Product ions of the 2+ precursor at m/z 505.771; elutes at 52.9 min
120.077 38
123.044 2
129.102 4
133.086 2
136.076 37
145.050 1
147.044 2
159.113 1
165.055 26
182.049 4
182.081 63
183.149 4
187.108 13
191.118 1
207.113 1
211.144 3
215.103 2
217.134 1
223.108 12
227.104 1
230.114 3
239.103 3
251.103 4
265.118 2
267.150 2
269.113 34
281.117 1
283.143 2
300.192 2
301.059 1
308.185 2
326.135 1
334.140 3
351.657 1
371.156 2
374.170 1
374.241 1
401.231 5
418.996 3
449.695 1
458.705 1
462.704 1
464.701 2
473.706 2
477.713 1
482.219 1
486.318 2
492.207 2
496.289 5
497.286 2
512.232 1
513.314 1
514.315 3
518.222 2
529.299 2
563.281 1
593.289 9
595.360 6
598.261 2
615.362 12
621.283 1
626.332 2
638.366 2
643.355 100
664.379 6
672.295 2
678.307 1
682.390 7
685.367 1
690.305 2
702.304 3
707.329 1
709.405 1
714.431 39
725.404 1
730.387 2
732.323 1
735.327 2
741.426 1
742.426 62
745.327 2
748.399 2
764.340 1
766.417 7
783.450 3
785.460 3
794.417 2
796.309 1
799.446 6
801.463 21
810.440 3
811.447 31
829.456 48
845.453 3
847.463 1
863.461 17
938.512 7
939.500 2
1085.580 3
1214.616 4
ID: FPRLEVSY
Confidence: 0.99
Molecular formula: C48H71N11O13; Monoisotopic mass: 1009.5233 Da; Neutral mass: 1009.527 Da; Order taken from the database: none
Peak assignments:
y1: 182.081
y2: 269.113
y6: 766.417
y7: 863.461
b3: 401.231
b4: 514.315
b5: 643.355
b6: 742.426
b7: 829.456
y2-H2O: 251.103
y6-H2O: 748.399
y7-H2O: 845.453
b4-NH3: 497.286
b5-NH3: 626.332
b6-NH3: 725.404
b7-H2O: 811.447
a2: 217.134
a4: 486.318
a5: 615.362
a6: 714.431
a7: 801.463
internal-VS-CO: 159.113
internal-VS: 187.108
internal-PRLE: 496.289
internal-PRLEV: 595.360
internal-PRLEVS: 682.390
imm(Y): 136.076

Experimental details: This one is from Homo sapiens. The sample: strain: C1R.B*35:01; material: B-lymphoblastoid cells; genotype: transfected with HLA-B*35:01; treatment: uninfected; extract: HLA class I peptides immunopurified with W6/32 antibody; fraction: pool 3. Which protease was used? None; the peptides were measured undigested. What were the spectra measured on? Q Exactive.